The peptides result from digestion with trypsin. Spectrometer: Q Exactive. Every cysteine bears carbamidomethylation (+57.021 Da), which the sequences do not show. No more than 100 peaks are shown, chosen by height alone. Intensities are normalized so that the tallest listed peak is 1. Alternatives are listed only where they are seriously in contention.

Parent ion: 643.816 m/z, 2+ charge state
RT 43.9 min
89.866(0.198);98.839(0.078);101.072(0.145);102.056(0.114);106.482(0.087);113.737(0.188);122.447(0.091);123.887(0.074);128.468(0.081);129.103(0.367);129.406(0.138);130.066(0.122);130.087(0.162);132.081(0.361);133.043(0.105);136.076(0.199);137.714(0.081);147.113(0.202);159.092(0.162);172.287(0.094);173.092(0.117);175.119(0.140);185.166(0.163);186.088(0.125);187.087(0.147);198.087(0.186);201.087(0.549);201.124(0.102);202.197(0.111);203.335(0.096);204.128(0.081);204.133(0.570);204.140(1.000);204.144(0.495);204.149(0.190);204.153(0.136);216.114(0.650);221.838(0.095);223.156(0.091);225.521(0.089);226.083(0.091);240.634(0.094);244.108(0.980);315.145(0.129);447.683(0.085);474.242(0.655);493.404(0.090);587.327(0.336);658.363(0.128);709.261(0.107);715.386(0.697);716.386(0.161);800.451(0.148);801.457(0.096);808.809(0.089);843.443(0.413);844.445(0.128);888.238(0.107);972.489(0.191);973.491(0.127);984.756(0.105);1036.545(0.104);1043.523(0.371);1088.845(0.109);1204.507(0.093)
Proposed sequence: GWAEQGAIGNQR (99%)
Chemical formula: C54H83N19O18; Monoisotopic mass: 1285.6163 Da; Backbone bonds with an ion: 8 of 11; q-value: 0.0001; Observed mass: 1285.617 Da; Order not shown by the fragments: G1-W2, G9-Q11
Identified fragments: 101.072 imm. Q | 102.056 imm. E | 159.092 imm. W | 175.119 y1 | 216.114 a2 | 244.108 b2 | 315.145 b3 | 474.242 y4 | 587.327 y5 | 658.363 y6 | 715.386 y7 | 716.386 y7 iso1 | 843.443 y8 | 844.445 y8 iso1 | 972.489 y9 | 973.491 y9 iso1 | 1043.523 y10